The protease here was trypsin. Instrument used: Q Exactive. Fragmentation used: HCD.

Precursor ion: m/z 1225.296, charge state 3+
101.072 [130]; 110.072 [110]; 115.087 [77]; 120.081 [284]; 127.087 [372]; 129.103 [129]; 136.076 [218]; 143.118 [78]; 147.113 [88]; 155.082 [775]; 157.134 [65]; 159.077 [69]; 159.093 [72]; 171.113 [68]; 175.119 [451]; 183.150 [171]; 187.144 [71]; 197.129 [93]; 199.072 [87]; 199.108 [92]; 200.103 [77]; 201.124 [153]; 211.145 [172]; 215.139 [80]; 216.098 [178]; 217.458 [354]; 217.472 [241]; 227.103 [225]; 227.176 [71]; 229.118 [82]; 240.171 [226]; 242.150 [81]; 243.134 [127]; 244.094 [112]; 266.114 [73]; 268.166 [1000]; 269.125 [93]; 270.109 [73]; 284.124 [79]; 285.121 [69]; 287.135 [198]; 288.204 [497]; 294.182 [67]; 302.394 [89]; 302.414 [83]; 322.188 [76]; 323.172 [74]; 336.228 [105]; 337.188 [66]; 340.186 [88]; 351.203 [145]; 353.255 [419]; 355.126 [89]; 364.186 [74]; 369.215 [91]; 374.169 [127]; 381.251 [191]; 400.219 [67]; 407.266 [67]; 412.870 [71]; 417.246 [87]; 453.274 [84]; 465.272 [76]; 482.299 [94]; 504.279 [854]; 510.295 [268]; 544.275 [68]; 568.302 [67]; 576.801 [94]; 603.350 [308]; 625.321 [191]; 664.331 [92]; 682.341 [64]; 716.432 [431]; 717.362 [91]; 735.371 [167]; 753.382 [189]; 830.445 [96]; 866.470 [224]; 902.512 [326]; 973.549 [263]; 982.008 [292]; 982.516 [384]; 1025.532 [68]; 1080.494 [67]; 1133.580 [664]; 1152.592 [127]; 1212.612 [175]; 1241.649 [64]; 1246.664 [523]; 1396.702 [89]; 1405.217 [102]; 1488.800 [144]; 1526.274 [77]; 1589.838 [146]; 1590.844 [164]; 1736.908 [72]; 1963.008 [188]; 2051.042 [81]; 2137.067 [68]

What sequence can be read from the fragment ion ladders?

Precursor: m/z 1225.296; charge: 3+; neutral mass: 3672.866 Da.

Take water plus a proton (19.018) as the start and read the y series from the C-terminus:
y1 175.119: +156.101 = R
y2 288.204: +113.085 = L/I
y3 417.246: +129.042 = E
y4 504.279: +87.033 = S
y5 603.350: +99.071 = V
y6 716.432: +113.082 = L/I
y7 902.512: +186.080 = W
y8 973.549: +71.037 = A
y9 1133.580: +160.031 = C(+57.02)
y10 1246.664: +113.084 = L/I
y ion 1488.800: +242.136 = a gap (could be E + L/I, or K + N, in either order)
y ion 1589.838: +101.038 = T
y ion 1736.908: +147.070 = F
y ion 1963.008: +226.100 = a gap (could be E + P, in either order)
y ion 2137.067: +174.059 = possibly S + S
Interval from the last y ion to the full peptide (MH+): 1536.81 = a stretch of undetermined residues

b series, N-terminal end first, starting from the mass of a proton (1.007):
b2 155.082: +154.075 = a gap (could be G + P, in either order)
b3 268.166: +113.084 = L/I
b4 381.251: +113.085 = L/I
b5 510.295: +129.044 = E
b6 625.321: +115.026 = D
b7 682.341: +57.020 = G
b8 753.382: +71.041 = A
b9 866.470: +113.088 = L/I
b ion 1152.592: +286.122 = a stretch of undetermined residues

Joining the ladders at b 1152.592 and y 2137.067: 385.22 = a stretch of undetermined residues

Sequence with mass gaps: [154.075]LLEDGAL[286.122][385.22][174.059][226.100]FT[242.136]LC[Carbamidomethyl]AWLVSELR. L = Leu or Ile.

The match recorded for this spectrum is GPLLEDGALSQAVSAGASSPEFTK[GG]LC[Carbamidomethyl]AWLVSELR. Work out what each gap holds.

GP accounts for the 154.075 gap (calc. 154.074).
SQA accounts for the 286.122 gap (calc. 286.128).
VSAGA accounts for the 385.22 gap (calc. 385.196).
SS accounts for the 174.059 gap (calc. 174.064).
PE accounts for the 226.100 gap (calc. 226.095).
K[GG] accounts for the 242.136 gap (calc. 242.138).
Calculated mass 3672.846 Da; observed 3672.866 Da.

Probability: 99%
Annotation: 101.072 (immonium Q), 120.081 (immonium F), 127.087 (a2), 143.118 (internal AV-CO), 155.082 (b2), 159.077 (internal SA), 159.093 (immonium W), 171.113 (internal AV), 175.119 (y1), 183.150 (internal PL-CO), 199.108 (internal PE-CO), 200.103 (internal QA), 201.124 (internal LS), 211.145 (internal PL), 215.139 (internal LE-CO), 216.098 (internal SQ), 227.103 (internal PE), 227.176 (internal LL), 240.171 (a3), 242.150 (internal GAL), 243.134 (internal LE), 244.094 (internal DGA), 268.166 (b3), 269.125 (internal SQA-H2O), 287.135 (internal SQA), 288.204 (y2), 353.255 (a4), 374.169 (internal PEF), 381.251 (b4), 400.219 (y3-NH3), 417.246 (y3), 453.274 (internal PLLE), 482.299 (a5), 504.279 (y4), 510.295 (b5), 568.302 (internal PLLED), 603.350 (y5), 625.321 (b6), 664.331 (b7-H2O), 682.341 (b7), 716.432 (y6), 717.362 (internal PEFTK[GG]), 735.371 (b8-H2O), 753.382 (b8), 830.445 (internal PEFTK[GG]L), 866.470 (b9), 902.512 (y7), 973.549 (y8), 982.008 (y15^2), 982.516 (y15^2+i), 1025.532 (y16^2), 1133.580 (y9), 1152.592 (b12), 1246.664 (y10), 1488.800 (y11), 1589.838 (y12), 1590.844 (y12+i), 1736.908 (y13), 1963.008 (y15), 2137.067 (y17)